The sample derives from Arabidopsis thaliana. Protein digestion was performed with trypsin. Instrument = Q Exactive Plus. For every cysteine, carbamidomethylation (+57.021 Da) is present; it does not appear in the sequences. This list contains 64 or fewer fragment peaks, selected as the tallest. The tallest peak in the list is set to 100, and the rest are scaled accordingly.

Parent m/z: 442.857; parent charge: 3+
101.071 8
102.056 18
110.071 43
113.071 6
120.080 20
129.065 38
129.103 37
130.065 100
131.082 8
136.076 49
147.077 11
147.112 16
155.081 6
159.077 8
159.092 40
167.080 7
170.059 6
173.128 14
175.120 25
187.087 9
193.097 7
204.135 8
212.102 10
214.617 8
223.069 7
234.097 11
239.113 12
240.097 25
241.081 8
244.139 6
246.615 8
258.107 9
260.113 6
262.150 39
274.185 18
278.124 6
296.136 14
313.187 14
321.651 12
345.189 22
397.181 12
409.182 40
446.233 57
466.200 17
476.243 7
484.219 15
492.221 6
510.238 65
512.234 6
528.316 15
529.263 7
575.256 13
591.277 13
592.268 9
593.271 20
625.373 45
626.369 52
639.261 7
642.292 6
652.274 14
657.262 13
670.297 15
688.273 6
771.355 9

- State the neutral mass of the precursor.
  1325.549 Da; that is (m/z − 1.00728) times 3.

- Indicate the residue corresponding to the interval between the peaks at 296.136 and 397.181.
  Between the peaks lies a gap of 101.045, matching threonine (T), for which the residue mass is 101.048.

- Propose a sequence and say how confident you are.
  GTHTSWM(+15.99)TM(+15.99)SR
Confidence in the match: very high
Other candidates: none

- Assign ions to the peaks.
  - 110.071: immonium H
- 131.082: a2
- 159.077: b2
- 159.092: immonium W
- 175.120: y1
- 244.139: y2-H2O
- 246.615: y4-H2O 2+
- 262.150: y2
- 278.124: b3-H2O
- 296.136: b3
- 345.189: y3-CH4SO
- 397.181: b4
- 409.182: y3
- 446.233: y4-CH4SO
- 466.200: b5-H2O
- 484.219: b5
- 492.221: y4-H2O
- 510.238: y4
- 593.271: y5-CH4SO
- 639.261: y5-H2O
- 652.274: b6-H2O
- 657.262: y5
- 670.297: b6